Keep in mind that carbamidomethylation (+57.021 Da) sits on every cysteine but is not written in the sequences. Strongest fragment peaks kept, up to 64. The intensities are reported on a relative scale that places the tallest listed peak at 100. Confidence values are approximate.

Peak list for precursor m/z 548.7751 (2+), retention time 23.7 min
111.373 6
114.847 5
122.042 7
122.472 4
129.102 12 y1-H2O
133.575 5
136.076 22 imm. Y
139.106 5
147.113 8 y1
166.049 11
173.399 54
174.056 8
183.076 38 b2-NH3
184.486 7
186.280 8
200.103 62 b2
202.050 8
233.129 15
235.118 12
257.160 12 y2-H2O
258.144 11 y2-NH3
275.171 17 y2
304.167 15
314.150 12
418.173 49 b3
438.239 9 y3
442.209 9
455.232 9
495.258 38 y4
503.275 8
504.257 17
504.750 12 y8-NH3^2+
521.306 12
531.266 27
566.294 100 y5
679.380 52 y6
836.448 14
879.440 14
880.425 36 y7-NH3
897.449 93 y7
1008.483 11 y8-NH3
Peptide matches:
1) AQW[Dioxidation]IAGYQK (confidence 0.90)
Mods: dioxidation on W3; Molecular formula: C50H73N13O15; Precursor error: +0.7 ppm; Matched intensity: 67%; Bonds covered: 7 of 8; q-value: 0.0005; From protein: Heme-binding protein A (hbpA, A0A0D8FTQ9); Location: 456-464; Precursor neutral mass: 1095.536 Da

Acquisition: The sample analysed here came from Ferrimicrobium acidiphilum DSM 19497. Experimental condition: run type: fraction series; strain: DSM 19497; material: cells; fraction: basic reverse phase fraction 09. Digestion enzyme: trypsin. Recorded with HCD fragmentation (instrument: Orbitrap Fusion).